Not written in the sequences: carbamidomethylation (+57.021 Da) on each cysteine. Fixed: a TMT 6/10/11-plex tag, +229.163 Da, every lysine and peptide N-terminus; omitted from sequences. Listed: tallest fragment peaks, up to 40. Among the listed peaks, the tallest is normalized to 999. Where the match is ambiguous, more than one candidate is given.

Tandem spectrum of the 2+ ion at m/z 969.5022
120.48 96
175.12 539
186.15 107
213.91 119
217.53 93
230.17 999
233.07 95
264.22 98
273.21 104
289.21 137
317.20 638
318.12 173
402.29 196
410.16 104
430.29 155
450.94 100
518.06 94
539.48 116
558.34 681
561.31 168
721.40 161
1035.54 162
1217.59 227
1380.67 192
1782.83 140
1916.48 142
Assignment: SLQYGEQVNEILCR (99%)
Elemental formula: C80[13C]4H137N22[15N]O27S
Bonds covered: 7 of 13
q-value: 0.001
Protein match: DnaJ homolog subfamily C member 13 (DNAJC13, O75165)
Protein positions: 2169-2182
Order taken from the database: G5-Q7, V8-E10, I11-C13
Ions assigned: y1 at 175.12; whole tag at 230.17; a1 at 289.21; b1 at 317.20; y2-NH3 at 318.12; a2 at 402.29; b2 at 430.29; b3 at 558.34; y4 at 561.31; b4 at 721.40; b7 at 1035.54; y10 at 1217.59; y11 at 1380.67

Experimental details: The analysed material came from Homo sapiens. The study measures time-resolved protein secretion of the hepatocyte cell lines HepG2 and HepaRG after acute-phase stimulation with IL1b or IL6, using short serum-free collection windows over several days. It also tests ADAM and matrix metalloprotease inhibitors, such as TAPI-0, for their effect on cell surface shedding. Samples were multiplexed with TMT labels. Recorded for this sample: material: secretome (cell culture supernatant). The protease here was trypsin. Instrument: Q Exactive.